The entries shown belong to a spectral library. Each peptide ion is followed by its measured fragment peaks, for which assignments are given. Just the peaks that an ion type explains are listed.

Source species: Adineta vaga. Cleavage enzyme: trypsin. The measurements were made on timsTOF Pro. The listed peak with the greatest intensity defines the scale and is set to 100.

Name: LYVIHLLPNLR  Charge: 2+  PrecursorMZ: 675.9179
249.159 20 a2
277.155 32 b2
364.237 28 internal IHL
376.224 42 b3
385.222 7 y3-NH3
431.769 28 y7 2+
482.269 7 y4-NH3
488.312 36 y8 2+
499.300 71 y4
537.843 21 y9 2+
595.353 11 y5-NH3
598.374 18 a5
612.383 79 y5
619.376 14 y10 2+
619.878 20 y10 2+ isotope
626.367 47 b5
725.466 100 y6
739.451 34 b6
852.531 11 b7
862.527 89 y7
975.609 37 y8
1074.674 17 y9
P(correct): 99%

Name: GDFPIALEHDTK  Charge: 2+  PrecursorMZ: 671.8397
211.146 3 internal PI
245.127 3 internal FP
248.161 9 y2
282.181 5 internal PIA
292.126 2 a3
320.122 8 b3
358.215 2 internal FPI
363.191 7 y3
380.191 2 internal LEH
382.135 6 internal EHD
417.176 20 b4
451.235 6 internal ALEH
463.751 3 y8 2+
482.239 4 y4-H2O
495.222 4 internal LEHD
500.248 30 y4
503.272 8 y9-H2O 2+
512.253 3 b5-H2O
512.280 73 y9 2+
524.312 5 internal PIALE
585.815 24 y10 2+
601.299 6 b6
611.278 3 y5-H2O
629.290 35 y5
661.367 5 internal PIALEH
662.829 3 prec-H2O 2+
714.384 3 b7
724.365 2 y6-H2O
742.373 42 y6
795.398 10 y7-H2O
813.410 100 y7
908.478 5 y8-H2O
926.497 49 y8
1005.538 3 y9-H2O
1023.547 72 y9
P(correct): 99%